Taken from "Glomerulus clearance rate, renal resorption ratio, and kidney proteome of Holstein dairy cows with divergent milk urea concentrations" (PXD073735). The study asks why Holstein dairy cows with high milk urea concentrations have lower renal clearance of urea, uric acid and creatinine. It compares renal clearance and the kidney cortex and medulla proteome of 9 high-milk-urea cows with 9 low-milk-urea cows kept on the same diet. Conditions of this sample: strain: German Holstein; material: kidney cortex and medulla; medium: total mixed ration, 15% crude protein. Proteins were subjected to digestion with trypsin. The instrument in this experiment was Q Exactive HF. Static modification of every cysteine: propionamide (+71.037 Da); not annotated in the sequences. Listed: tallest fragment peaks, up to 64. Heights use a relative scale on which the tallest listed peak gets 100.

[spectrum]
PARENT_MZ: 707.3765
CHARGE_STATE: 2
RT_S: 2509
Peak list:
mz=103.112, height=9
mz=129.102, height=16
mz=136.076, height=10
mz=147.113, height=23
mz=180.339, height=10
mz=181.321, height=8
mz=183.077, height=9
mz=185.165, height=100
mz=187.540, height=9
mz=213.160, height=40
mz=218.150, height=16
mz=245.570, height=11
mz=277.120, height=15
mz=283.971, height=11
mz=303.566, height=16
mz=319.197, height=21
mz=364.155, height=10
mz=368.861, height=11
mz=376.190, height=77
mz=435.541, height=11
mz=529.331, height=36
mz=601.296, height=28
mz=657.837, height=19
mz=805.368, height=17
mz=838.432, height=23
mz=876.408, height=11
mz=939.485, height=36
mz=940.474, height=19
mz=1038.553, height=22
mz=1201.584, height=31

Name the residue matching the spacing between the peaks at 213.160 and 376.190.
The separation is 163.030, consistent with methionine (M) with dioxidation at residue mass 163.030.

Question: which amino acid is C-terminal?
The residue is lysine (K).

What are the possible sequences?
VIM[+31.9898]VTGDHPITAK, probability 90%

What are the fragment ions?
[(129.10, "y1-H2O"), (147.11, "y1"), (185.17, "a2"), (213.16, "b2"), (218.15, "y2"), (277.12, "internal IM[+31.9898]"), (319.20, "y3"), (364.16, "internal M[+31.9898]VT"), (376.19, "b3"), (529.33, "y5"), (601.30, "y11++"), (657.84, "y12++"), (838.43, "y8"), (939.49, "y9"), (1038.55, "y10"), (1201.58, "y11")]

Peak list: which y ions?
y1, y2, y3, y5, y8, y9, y10, y11 and y12.

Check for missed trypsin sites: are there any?
Zero.